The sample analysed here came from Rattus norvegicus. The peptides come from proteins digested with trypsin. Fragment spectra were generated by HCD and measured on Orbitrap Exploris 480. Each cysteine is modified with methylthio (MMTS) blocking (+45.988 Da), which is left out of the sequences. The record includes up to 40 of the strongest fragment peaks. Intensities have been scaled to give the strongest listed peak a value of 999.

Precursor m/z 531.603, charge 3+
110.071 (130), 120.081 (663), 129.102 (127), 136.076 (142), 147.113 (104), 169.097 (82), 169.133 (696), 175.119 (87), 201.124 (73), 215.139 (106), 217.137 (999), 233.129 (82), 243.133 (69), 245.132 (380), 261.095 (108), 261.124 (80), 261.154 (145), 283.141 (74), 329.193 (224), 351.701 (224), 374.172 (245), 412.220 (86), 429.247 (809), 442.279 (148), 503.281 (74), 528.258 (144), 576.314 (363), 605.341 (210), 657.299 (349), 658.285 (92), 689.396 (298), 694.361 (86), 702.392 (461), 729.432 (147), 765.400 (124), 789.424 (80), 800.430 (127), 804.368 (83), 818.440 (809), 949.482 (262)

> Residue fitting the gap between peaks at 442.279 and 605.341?
gap=163.062; residue=tyrosine (Y); residue mass=163.063

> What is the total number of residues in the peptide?
Its length is 14 residues.

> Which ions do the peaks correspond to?
y1 +R (175.119); y3 +PG (329.193); y4 +L (442.279); y5 +Y (605.341); y6 +P (702.392); y6++ (351.701); y7 +S (789.424); b5 (528.258); b6 +E (657.299); b7 +F (804.368); imm H (110.071); imm F (120.081); imm Y (136.076)

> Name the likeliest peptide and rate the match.
HGYAVEFSPYLPGR [0.99]

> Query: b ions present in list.
b5, b6 and b7.

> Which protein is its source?
Peroxisomal targeting signal 2 receptor (Pex7, Q498S5), residues 13 to 26.